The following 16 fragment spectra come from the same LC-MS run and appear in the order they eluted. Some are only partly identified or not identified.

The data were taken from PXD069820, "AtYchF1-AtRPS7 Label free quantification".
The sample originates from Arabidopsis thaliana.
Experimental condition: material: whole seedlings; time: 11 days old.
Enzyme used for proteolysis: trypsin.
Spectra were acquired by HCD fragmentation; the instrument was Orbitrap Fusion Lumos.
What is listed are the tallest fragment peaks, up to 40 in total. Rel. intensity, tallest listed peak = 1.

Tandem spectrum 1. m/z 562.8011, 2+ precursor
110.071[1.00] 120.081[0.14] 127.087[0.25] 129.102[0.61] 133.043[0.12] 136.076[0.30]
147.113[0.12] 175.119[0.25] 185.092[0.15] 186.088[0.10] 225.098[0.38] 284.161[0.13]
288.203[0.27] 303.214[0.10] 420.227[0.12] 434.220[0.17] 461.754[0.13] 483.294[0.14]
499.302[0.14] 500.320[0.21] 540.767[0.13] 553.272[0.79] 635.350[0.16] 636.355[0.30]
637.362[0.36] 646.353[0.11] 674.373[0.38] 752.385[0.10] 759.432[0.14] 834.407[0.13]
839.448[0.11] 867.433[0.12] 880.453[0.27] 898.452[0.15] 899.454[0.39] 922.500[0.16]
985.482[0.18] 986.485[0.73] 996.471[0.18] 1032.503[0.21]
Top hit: TTYLDKDLR
Certainty: 50%
Could also be: TTYLDKDIR (confidence 50%)
Leucine and isoleucine cannot be told apart here.
Fragment assignments, taking the likeliest candidate: 136.076 (imm Y) | 288.203 (y2) | 175.119 (y1) | 922.500 (y7) | 185.092 (b2-18) | 759.432 (y6) | 461.754 (y7(2+)) | 646.353 (y5)

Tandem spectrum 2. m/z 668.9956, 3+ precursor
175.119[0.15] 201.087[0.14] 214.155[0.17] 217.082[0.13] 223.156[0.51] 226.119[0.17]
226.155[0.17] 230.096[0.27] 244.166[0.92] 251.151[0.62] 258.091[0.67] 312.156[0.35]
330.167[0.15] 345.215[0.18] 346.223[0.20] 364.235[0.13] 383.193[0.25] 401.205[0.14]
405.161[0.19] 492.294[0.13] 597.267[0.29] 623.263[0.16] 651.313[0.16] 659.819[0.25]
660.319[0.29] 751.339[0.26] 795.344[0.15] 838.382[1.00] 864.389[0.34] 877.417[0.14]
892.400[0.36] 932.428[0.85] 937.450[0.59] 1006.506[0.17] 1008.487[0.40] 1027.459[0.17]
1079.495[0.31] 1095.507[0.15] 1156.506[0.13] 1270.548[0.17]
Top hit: HLIQNKNEYC[Carbamidomethyl]MEVTPK isolated at M+1
Certainty: 99%
PTMs: carbamidomethylation on C10 | Molecular formula: C86H138N24O27S2
Fragment assignments: 244.166 (y2) | 251.151 (b2) | 223.156 (a2) | 312.156 (int(EVT-18)) | 346.223 (b3-18) | 345.215 (y3) | 1270.548 (y10) | 226.155 (y2-18) | 1027.459 (y8) | 330.167 (int(EVT)) | 877.417 (y14(2+)) | 364.235 (b3) | 492.294 (b4) | 1156.506 (y9)

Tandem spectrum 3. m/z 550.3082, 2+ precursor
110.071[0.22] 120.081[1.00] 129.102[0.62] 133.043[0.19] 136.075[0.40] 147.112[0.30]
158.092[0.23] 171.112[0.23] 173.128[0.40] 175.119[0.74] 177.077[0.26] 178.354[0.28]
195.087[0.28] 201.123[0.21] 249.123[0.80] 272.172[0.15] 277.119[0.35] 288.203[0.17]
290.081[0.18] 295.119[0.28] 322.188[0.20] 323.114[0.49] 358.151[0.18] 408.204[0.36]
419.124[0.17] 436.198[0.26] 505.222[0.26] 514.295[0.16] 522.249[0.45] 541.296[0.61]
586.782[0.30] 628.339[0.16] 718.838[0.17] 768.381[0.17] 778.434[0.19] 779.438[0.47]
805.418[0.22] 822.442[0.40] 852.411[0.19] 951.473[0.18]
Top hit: RYISYGALR isolated at M+1
Certainty: 55%
Fragment assignments: 175.119 (y1) | 541.296 (precursor-17(2+)) | 779.438 (y7) | 136.075 (imm Y) | 158.092 (y1-17) | 288.203 (y2)

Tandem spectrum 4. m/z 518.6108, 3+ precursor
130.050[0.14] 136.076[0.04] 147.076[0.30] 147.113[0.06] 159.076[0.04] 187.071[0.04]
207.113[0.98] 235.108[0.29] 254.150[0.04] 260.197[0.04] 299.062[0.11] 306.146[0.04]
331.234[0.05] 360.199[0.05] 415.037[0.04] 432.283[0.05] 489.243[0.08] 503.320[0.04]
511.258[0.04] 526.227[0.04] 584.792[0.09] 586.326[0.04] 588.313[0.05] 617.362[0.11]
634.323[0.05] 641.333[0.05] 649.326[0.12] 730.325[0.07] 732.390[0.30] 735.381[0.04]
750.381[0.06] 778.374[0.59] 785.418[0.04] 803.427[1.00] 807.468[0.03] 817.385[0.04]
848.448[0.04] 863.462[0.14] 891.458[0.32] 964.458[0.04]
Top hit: ASLLFGTHHVVEDK isolated at M+1
Certainty: 80%
Fragment assignments: 732.390 (y13-18(2+)) | 584.792 (y10(2+)) | 147.113 (y1) | 641.333 (y11(2+)) | 254.150 (b3-18) | 511.258 (y9(2+)) | 159.076 (b2)

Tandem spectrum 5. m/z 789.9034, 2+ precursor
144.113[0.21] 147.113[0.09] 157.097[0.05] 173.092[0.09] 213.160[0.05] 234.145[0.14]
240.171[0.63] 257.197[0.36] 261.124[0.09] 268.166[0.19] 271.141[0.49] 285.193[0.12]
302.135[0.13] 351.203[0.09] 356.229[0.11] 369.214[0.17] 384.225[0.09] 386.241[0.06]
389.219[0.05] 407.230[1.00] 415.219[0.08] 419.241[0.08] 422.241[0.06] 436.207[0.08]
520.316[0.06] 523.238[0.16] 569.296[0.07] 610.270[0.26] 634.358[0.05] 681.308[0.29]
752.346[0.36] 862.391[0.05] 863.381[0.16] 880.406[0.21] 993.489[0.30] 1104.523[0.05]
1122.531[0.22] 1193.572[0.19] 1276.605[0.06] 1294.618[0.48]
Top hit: K[Carbamyl]ITAELQAASSSDSK
Certainty: 80%
Could also be: [Carbamyl]-KITAELQAASSSDSK (confidence 5%)
Same sequence; the site is what is uncertain.
Fragment assignments, taking the likeliest candidate: 271.141 (int(QAA)) | 1294.618 (y13) | 752.346 (y8) | 257.197 (a2) | 993.489 (y10) | 681.308 (y7) | 610.270 (y6) | 1122.531 (y11) | 144.113 (a1) | 880.406 (y9) | 1193.572 (y12) | 268.166 (b2-17) | 369.214 (b3-17) | 863.381 (y9-17) | 523.238 (y5) | 234.145 (y2) | 302.135 (int(TAE)) | 285.193 (b2) | 173.092 (int(TA)) | 384.225 (int(LQAA)) | 147.113 (y1) | 436.207 (y4) | 415.219 (int(ITAE)) | 569.296 (b5-17) | 1276.605 (y13-18) | 386.241 (b3) | 862.391 (y9-18) | 1104.523 (y11-18)

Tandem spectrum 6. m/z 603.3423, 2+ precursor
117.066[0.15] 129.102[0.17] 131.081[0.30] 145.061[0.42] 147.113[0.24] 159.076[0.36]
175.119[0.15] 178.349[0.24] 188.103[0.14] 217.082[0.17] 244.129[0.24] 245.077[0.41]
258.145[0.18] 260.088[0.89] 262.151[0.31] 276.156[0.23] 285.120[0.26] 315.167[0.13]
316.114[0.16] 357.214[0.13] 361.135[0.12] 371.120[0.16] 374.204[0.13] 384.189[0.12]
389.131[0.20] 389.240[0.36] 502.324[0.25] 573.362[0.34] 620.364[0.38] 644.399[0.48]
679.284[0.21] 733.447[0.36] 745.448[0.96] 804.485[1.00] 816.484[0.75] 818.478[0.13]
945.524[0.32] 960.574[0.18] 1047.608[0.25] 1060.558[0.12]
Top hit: SASGVALTSTALK
Certainty: 99%
PTMs: none | Molecular formula: C51H92N14O19
Fragment assignments: 804.485 (y8) | 620.364 (y6) | 159.076 (b2) | 733.447 (y7) | 131.081 (a2) | 285.120 (b4-18) | 1047.608 (y11) | 147.113 (y1) | 244.129 (int(SGV)) | 960.574 (y10) | 129.102 (y1-18) | 315.167 (int(ASGV)) | 384.189 (b5-18)

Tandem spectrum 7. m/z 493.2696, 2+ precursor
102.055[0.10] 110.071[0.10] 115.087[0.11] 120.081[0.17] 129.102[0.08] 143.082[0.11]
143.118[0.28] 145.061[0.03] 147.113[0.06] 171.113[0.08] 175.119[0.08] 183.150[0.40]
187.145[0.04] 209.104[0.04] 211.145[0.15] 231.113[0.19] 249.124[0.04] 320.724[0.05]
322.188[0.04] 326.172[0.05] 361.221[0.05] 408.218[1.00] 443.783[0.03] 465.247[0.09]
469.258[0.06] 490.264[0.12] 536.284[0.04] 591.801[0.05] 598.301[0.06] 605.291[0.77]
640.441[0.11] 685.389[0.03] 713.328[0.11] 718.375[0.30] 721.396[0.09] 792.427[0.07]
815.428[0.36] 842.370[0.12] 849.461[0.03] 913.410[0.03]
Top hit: GLPIDEVSR
Certainty: 99%
PTMs: none | Molecular formula: C42H72N12O15
Fragment assignments: 408.218 (y7(2+)) | 605.291 (y5) | 183.150 (int(LP-28)) | 815.428 (y7) | 718.375 (y6) | 143.118 (a2) | 211.145 (int(LP)) | 490.264 (y4) | 102.055 (imm E) | 171.113 (b2) | 175.119 (y1) | 361.221 (y3) | 326.172 (int(PID))

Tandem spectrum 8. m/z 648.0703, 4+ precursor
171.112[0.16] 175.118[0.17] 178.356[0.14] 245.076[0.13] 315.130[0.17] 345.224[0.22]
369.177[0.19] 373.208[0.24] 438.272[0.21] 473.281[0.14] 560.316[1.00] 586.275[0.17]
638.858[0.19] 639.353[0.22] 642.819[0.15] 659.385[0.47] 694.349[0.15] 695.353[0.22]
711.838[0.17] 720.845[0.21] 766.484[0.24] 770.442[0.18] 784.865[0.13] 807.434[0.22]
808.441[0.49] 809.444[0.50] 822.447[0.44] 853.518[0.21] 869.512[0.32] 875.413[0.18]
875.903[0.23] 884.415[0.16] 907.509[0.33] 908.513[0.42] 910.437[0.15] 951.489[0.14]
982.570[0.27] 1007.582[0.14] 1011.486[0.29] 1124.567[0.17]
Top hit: QAPMGTGTHHAVLSSYEYVSQGLR
Certainty: 90%
PTMs: none | Molecular formula: C112H173N33O36S
Fragment assignments: 560.316 (y5) | 659.385 (y6) | 822.447 (y7) | 875.903 (b17-17(2+)) | 345.224 (y3) | 875.413 (b17-18(2+)) | 175.118 (y1) | 884.415 (b17(2+)) | 642.819 (b13-17(2+)) | 473.281 (y4) | 951.489 (y8)

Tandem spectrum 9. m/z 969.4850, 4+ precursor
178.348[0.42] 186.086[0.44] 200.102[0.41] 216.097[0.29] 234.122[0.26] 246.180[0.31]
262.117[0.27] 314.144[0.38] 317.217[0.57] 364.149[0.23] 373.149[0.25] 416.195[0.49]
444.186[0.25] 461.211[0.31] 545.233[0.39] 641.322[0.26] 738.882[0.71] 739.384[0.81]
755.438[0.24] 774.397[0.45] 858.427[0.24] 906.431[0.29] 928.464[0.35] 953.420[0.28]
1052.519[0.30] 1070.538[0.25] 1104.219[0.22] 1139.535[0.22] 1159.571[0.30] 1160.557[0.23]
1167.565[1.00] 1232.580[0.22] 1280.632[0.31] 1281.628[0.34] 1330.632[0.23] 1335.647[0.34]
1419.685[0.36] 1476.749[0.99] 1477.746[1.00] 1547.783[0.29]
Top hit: no reliable match

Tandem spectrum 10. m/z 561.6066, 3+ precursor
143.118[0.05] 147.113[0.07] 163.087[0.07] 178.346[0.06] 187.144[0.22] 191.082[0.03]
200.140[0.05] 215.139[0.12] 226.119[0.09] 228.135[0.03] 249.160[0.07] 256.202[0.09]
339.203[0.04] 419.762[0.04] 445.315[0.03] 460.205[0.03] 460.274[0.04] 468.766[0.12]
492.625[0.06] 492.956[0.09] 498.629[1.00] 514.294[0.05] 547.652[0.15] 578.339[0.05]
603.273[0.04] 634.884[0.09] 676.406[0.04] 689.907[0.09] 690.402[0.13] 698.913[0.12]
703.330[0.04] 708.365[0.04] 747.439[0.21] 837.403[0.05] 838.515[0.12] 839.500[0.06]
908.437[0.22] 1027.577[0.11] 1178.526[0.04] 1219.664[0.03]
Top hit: YINIDDC[Carbamidomethyl]WGELKR isolated at M+1
Certainty: 60%
Could also be: SKRSSFSSSNENGAPK (confidence 5%)
More than one peptide fits the precursor and some of the fragments.
Fragment assignments, taking the likeliest candidate: 249.160 (a2) | 200.140 (y3-17(2+)) | 703.330 (y11(2+)) | 1178.526 (y9)

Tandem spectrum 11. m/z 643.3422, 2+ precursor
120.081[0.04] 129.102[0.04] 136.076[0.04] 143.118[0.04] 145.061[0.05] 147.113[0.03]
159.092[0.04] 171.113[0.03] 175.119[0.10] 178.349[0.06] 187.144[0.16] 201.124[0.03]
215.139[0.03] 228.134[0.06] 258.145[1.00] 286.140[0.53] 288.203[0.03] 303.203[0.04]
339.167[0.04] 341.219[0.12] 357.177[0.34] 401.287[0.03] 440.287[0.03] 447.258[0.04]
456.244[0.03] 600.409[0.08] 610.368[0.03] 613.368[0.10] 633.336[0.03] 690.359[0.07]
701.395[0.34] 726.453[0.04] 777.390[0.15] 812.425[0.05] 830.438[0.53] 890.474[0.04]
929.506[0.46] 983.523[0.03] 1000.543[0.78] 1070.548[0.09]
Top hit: [Carbamidomethyl]-DLAVEGNEIIR
Certainty: 55%
Could also be: D[Carbamidomethyl]LAVEGNEIIR (confidence 10%)
Same sequence; the site is what is uncertain.
Fragment assignments, taking the likeliest candidate: 258.145 (a2) | 1000.543 (y9) | 830.438 (y7) | 286.140 (b2) | 929.506 (y8) | 701.395 (y6) | 357.177 (b3) | 175.119 (y1) | 812.425 (y7-18) | 145.061 (a1) | 143.118 (int(AV-28)) | 339.167 (b3-18) | 456.244 (b4) | 171.113 (int(AV)) | 288.203 (y2) | 401.287 (y3) | 983.523 (y9-17)

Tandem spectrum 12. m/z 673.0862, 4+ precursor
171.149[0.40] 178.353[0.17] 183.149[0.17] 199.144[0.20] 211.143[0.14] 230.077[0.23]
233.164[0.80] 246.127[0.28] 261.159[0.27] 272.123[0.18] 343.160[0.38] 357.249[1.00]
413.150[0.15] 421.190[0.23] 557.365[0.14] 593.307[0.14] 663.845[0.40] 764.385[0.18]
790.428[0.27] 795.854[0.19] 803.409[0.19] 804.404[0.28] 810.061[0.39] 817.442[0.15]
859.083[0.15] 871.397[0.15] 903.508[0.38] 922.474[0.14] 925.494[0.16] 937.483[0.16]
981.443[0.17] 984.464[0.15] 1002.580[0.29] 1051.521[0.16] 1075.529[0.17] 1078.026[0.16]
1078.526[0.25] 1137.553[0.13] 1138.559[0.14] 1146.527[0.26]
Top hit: LFC[Carbamidomethyl]ISGHVNKPC[Carbamidomethyl]TVEEEMSIPLK isolated at M+1
Certainty: 90%
PTMs: carbamidomethylation on C3 and carbamidomethylation on C12 | Molecular formula: C117H190N30O36S3 | Species: Arabidopsis thaliana
Fragment assignments: 357.249 (y3) | 233.164 (a2) | 810.061 (y21(3+)) | 261.159 (b2) | 1078.526 (y19(2+)+i) | 421.190 (b3) | 1075.529 (y9) | 1078.026 (y19(2+)) | 937.483 (y16(2+)) | 817.442 (y7) | 859.083 (y22(3+)) | 557.365 (y5)

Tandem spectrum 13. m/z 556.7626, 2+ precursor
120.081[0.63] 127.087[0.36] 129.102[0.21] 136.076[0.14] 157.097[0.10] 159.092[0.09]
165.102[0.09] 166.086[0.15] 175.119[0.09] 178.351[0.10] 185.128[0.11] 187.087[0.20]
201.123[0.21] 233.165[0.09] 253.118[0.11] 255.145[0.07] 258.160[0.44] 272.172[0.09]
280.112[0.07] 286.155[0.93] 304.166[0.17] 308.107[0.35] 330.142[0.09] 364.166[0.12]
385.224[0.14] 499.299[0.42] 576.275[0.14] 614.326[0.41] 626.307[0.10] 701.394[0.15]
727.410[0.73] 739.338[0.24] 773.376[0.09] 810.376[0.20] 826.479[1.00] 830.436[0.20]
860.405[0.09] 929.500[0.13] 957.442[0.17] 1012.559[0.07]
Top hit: RGPEWFSSF
Certainty: 70%
Fragment assignments: 120.081 (imm F) | 166.086 (y1) | 253.118 (y2) | 626.307 (b5) | 159.092 (imm W) | 860.405 (b7) | 773.376 (b6)

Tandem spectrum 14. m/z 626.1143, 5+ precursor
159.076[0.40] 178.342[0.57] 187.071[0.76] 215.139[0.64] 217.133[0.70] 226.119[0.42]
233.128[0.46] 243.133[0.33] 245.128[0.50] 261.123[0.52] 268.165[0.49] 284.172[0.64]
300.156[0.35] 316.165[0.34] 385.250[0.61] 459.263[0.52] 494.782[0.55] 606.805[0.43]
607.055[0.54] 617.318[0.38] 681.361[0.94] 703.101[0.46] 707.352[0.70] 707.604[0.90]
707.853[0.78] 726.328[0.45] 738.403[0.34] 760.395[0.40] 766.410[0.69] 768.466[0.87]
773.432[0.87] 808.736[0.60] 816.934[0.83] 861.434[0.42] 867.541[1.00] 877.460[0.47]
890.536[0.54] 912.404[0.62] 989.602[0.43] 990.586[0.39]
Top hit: GEIPFASPC[Carbamidomethyl]VIGHEITGEVVEHGPLTDHK isolated at M+1
Certainty: 60%
Fragment assignments: 187.071 (b2) | 284.172 (y2) | 808.736 (y22(3+)) | 861.434 (y24(3+)) | 159.076 (a2) | 300.156 (b3)

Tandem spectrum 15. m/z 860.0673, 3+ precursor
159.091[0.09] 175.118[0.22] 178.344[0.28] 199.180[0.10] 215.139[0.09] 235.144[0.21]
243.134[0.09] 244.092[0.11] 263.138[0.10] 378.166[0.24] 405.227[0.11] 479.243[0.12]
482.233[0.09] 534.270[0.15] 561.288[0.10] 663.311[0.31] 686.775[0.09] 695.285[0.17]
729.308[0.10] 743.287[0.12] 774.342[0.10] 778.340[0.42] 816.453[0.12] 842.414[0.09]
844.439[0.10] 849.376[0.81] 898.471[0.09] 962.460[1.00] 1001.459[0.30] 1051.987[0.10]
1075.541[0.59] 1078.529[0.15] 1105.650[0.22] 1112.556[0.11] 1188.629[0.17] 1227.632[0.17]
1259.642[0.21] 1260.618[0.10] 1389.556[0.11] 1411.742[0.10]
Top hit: EKC[Carbamidomethyl]ENLEDAGNELILADEEMVR isolated at M+1
Certainty: 90%
PTMs: carbamidomethylation on C3 | Molecular formula: C105H173N29O42S2
Fragment assignments: 962.460 (y8) | 849.376 (y7) | 1075.541 (y9) | 778.340 (y6) | 663.311 (y5) | 175.118 (y1) | 695.285 (b12(2+)) | 1188.629 (y10) | 534.270 (y4) | 244.092 (int(EN)) | 1389.556 (b12) | 405.227 (y3) | 774.342 (b6) | 686.775 (b12-17(2+)) | 215.139 (int(LE-28)) | 243.134 (int(LE))

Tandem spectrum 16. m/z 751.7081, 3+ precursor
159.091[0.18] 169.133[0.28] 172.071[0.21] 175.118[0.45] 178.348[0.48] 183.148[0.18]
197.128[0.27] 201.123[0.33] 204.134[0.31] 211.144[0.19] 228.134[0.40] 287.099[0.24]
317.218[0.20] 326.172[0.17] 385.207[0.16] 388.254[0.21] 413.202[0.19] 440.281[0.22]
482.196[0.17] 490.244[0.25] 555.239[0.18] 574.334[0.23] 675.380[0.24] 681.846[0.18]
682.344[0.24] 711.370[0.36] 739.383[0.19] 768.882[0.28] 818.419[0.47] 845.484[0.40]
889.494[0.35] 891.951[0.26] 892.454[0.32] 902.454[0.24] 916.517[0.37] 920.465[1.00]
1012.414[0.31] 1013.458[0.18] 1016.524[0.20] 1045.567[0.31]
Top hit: GNDMEQHISPVEAGLTWAIGK
Certainty: 99%
PTMs: none | Molecular formula: C98H153N27O32S
Fragment assignments: 845.484 (y8) | 916.517 (y9) | 1045.567 (y10) | 1012.414 (b9) | 204.134 (y2) | 675.380 (y6) | 287.099 (b3) | 574.334 (y5) | 172.071 (b2) | 388.254 (y4) | 317.218 (y3) | 413.202 (int(SPVE)) | 555.239 (b10(2+)) | 159.091 (imm W) | 326.172 (int(PVE))